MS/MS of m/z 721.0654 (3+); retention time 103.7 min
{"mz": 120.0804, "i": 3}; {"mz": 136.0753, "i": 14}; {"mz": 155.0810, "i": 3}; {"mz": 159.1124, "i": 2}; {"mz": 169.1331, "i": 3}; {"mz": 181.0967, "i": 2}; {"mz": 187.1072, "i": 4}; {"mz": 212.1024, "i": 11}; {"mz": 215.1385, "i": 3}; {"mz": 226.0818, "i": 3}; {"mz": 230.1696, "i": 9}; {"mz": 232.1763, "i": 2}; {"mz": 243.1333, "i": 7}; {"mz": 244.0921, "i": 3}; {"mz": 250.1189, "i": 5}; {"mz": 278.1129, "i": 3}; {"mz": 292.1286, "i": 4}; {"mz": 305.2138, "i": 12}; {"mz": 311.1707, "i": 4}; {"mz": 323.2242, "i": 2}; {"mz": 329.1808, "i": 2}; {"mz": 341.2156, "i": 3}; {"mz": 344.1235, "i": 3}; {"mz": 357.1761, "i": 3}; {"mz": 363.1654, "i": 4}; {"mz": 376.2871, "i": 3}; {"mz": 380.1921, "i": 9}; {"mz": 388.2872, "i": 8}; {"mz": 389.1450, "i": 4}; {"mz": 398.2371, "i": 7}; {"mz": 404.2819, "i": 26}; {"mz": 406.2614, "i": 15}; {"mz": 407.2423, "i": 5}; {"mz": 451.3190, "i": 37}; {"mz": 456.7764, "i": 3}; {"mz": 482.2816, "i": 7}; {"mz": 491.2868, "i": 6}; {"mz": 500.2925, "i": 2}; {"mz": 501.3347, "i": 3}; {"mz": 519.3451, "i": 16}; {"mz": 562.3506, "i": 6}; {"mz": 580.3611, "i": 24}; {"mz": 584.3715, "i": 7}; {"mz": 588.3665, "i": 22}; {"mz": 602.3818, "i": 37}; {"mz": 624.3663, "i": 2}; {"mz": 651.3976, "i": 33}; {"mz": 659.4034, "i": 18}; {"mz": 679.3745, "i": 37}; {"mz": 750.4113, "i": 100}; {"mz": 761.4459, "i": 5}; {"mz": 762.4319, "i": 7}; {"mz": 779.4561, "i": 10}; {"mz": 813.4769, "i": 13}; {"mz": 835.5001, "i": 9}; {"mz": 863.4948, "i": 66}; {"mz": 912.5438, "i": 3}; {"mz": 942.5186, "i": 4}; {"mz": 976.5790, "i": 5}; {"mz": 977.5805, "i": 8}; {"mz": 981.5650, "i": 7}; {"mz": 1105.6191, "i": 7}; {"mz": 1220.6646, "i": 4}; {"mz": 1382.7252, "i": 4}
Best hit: [TMTpro]-TIC[Carbamidomethyl]AILENYQAEK[TMTpro]
Conf.: 0.99
Modifications: a TMTpro tag on the N-terminus, carbamidomethylation on C3 and a TMTpro tag on K13; Elemental formula: C83[13C]14H159N19[15N]4O29S; Precursor error: -0.1 ppm; Explained intensity: 64%; Bonds covered: 12 of 12; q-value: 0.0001; From protein: Serine--tRNA ligase, cytoplasmic (Sars1, P26638); Position in protein: 436-448; Neutral mass: 2160.174 Da
Ion assignments:
136.08  Imm-Y
215.14  LE-CO internal
226.08  EN-H2O internal
243.13  LE internal
244.09  EN internal
250.12  NY-CO internal
278.11  NY internal
292.13  YQ internal
305.21  tag ion
357.18  LEN internal
363.17  YQA internal
406.26  b1
451.32  y1
501.33  b2-H2O
519.35  b2
562.35  y2-H2O
580.36  y2
651.40  y3
679.37  b3
750.41  b4
761.45  y4-H2O
762.43  y4-NH3
779.46  y4
835.50  a5
863.49  b5
942.52  y5
976.58  b6
1105.62  b7
1382.73  b9

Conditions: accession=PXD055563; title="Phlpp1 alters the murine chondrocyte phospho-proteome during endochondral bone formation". Origin (species): Mus musculus. Sample details: material: chondrocytes; extract: total protein (unenriched); fraction: 10. The enzyme used for digestion was trypsin. The instrument in this experiment was Orbitrap Fusion Lumos.